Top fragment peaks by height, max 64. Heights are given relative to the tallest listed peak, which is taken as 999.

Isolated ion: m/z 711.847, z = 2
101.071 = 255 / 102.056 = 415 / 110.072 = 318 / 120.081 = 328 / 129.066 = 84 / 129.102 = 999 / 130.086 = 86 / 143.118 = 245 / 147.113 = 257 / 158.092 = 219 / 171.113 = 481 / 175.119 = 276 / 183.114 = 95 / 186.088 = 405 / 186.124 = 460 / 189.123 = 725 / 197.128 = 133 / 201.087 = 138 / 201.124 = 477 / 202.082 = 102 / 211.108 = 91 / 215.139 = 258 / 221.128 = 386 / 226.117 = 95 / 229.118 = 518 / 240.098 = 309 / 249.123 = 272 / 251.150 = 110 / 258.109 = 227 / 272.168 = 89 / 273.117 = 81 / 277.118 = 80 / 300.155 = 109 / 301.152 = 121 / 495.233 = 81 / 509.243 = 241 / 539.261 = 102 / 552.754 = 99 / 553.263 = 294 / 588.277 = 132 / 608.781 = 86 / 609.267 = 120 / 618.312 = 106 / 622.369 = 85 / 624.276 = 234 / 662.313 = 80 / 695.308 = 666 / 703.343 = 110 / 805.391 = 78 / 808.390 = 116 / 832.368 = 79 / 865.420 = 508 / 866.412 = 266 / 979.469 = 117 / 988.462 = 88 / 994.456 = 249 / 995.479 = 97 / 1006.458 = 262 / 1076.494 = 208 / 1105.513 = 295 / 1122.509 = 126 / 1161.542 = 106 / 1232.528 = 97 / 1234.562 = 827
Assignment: GKFESGQASNVEVA
Confidence: 70%
Also possible: n/a
Annotation:
101.071 = 255 Imm-Q / 102.056 = 415 Imm-E / 110.072 = 318 none / 120.081 = 328 Imm-F / 129.066 = 84 none / 129.102 = 999 none / 130.086 = 86 none / 143.118 = 245 none / 147.113 = 257 none / 158.092 = 219 none / 171.113 = 481 y2-H2O+ / 175.119 = 276 none / 183.114 = 95 none / 186.088 = 405 none / 186.124 = 460 b2+ / 189.123 = 725 y2+ / 197.128 = 133 none / 201.087 = 138 none / 201.124 = 477 none / 202.082 = 102 none / 211.108 = 91 none / 215.139 = 258 none / 221.128 = 386 none / 226.117 = 95 none / 229.118 = 518 none / 240.098 = 309 none / 249.123 = 272 none / 251.150 = 110 none / 258.109 = 227 none / 272.168 = 89 none / 273.117 = 81 int SGQ / 277.118 = 80 none / 300.155 = 109 y3-H2O+ / 301.152 = 121 int SNV / 495.233 = 81 none / 509.243 = 241 none / 539.261 = 102 none / 552.754 = 99 none / 553.263 = 294 b11++ / 588.277 = 132 b6-H2O+ / 608.781 = 86 b12-H2O++ / 609.267 = 120 b12-NH3++ / 618.312 = 106 y6+ / 622.369 = 85 none / 624.276 = 234 none / 662.313 = 80 none / 695.308 = 666 none / 703.343 = 110 parent-NH3++ / 805.391 = 78 b8+ / 808.390 = 116 none / 832.368 = 79 none / 865.420 = 508 none / 866.412 = 266 none / 979.469 = 117 none / 988.462 = 88 b10-H2O+ / 994.456 = 249 none / 995.479 = 97 none / 1006.458 = 262 b10+ / 1076.494 = 208 none / 1105.513 = 295 b11+ / 1122.509 = 126 none / 1161.542 = 106 none / 1232.528 = 97 none / 1234.562 = 827 b12+

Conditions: In terms of species, the sample is from Nematostella vectensis. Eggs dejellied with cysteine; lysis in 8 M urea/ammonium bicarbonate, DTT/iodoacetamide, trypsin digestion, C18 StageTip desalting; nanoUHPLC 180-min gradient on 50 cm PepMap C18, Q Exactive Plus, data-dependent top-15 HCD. Cleavage enzyme: trypsin. Where isotope peaks gave a fragment's charge, it was converted to its singly charged m/z.